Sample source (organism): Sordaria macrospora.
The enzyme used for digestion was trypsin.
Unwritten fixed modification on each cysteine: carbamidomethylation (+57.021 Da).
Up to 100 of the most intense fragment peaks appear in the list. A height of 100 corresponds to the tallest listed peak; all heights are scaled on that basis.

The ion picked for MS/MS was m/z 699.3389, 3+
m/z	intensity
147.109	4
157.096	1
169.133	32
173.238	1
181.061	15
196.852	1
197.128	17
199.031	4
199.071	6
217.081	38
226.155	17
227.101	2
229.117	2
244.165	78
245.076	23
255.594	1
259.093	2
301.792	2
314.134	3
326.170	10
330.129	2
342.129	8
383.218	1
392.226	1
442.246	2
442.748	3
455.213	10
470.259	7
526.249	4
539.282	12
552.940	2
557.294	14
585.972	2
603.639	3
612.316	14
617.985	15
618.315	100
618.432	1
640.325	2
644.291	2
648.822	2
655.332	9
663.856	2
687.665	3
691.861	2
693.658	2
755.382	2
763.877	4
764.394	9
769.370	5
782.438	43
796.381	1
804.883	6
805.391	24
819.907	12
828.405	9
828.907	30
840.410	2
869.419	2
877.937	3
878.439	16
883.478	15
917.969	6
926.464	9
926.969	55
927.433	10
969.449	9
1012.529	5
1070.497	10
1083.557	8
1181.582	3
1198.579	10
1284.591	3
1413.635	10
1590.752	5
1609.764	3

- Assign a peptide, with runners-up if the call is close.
  DEPVEEAKDAETPKSPEPK, probability 0.99

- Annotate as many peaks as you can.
  y2 (244.165), y4 (470.259), y5 (557.294), y7 (782.438), y8 (883.478), y8^2 (442.246), y9 (1012.529), y10 (1083.557), y11 (1198.579), y12^2 (663.856), y14^2 (763.877), y15^2 (828.405), y16^2 (877.937), y17^2 (926.464), b2 (245.076), b3 (342.129), y2-H2O (226.155), y5-H2O (539.282), y11-NH3 (1181.582), y12-NH3^2 (655.332), y14-NH3^2 (755.382), y15-NH3^2 (819.907), y16-NH3^2 (869.419), y17-NH3^2 (917.969), b15-H2O^2 (804.883), a2 (217.081), a3 (314.134), p-NH3^3 (693.658), internal-PV-CO (169.133), internal-PV (197.128), internal-EP (227.101), internal-VE (229.117), internal-EE (259.093), internal-EPV (326.170), internal-EEA (330.129), internal-EPVE (455.213), internal-PVEEA (526.249)

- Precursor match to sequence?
  Against the calculated m/z of 699.3392, the error is -0.4 ppm.

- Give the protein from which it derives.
  Protein transport protein SEC31 (SMACR_06728, A0A8S8ZL78), residues 455 to 473.